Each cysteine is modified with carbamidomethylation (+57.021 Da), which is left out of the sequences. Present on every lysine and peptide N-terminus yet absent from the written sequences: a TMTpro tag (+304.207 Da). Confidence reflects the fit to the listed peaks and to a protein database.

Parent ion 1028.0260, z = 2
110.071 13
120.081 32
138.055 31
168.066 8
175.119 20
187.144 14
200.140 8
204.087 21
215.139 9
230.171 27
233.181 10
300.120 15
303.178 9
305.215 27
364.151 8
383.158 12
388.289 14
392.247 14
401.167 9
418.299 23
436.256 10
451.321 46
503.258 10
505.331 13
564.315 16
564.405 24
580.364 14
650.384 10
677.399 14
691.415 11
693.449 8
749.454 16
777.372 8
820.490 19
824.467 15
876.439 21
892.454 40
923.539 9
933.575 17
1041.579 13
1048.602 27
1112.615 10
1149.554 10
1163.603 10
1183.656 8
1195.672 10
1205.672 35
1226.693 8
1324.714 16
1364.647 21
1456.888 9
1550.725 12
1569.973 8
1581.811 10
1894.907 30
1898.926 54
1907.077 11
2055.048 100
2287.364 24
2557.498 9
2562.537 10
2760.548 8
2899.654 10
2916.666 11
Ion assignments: [(175.119, "y1"), (303.178, "y3"), (503.258, "y5"), (892.454, "y8"), (1149.554, "y11"), (1364.647, "y13"), (1550.725, "y14"), (392.247, "b1"), (505.331, "b2"), (691.415, "b3"), (1163.603, "b8"), (2055.048, "parent"), (120.081, "imm(F)"), (305.215, "cleaved tag")]
Putative peptide: SLWSQAADLFEAEGAR
Reliability: almost certain, 99%
Runners-up: none
PTMs: only the fixed ones; Chemical formula: C85[13C]7H140N22[15N]2O29; Calculated mass: 2054.0394 Da; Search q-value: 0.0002; From protein: Glutamyl-tRNA(Gln) amidotransferase subunit A, mitochondrial (Qrsl1, Q5FWT5); Position in protein: 292-307

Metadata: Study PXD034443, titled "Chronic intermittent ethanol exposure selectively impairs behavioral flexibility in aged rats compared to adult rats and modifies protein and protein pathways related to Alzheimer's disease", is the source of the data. Sample source (organism): Rattus norvegicus. The digesting enzyme was trypsin. Spectra were acquired on Q Exactive HF.